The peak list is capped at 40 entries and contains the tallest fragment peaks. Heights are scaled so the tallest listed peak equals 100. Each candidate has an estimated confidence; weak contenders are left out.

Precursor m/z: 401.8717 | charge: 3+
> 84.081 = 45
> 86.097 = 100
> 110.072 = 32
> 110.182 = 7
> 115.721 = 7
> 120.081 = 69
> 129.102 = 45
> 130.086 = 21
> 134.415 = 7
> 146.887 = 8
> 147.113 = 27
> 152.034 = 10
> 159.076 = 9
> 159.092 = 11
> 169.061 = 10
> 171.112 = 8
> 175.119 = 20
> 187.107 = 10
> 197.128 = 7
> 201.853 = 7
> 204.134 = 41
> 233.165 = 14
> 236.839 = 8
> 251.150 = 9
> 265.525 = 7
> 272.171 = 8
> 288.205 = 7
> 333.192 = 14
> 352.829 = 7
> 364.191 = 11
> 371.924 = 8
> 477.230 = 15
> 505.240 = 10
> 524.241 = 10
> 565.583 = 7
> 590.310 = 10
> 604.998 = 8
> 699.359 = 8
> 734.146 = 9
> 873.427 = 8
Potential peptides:
- LFSEHLSADGK 0.99
Calculated mass: 1202.5932 Da | Precursor mass error: +0.1 ppm | Share of listed intensity explained: 67% | Bonds covered: 5 of 10 | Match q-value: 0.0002 | Neutral mass: 1202.593 Da
Marked peaks:
y1	147.113
y2	204.134
y6	590.310
b4	477.230
b6 2+	364.191
y1-H2O	129.102
y1-NH3	130.086
y2-NH3	187.107
a2	233.165
internal SA	159.076
internal HL	251.150
imm. K-NH3	84.081
imm. L/I	86.097
imm. H	110.072
imm. F	120.081

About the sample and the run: The sample is from Sparus aurata. The proteins had been digested by trypsin. Measurements were performed with Q Exactive as the instrument.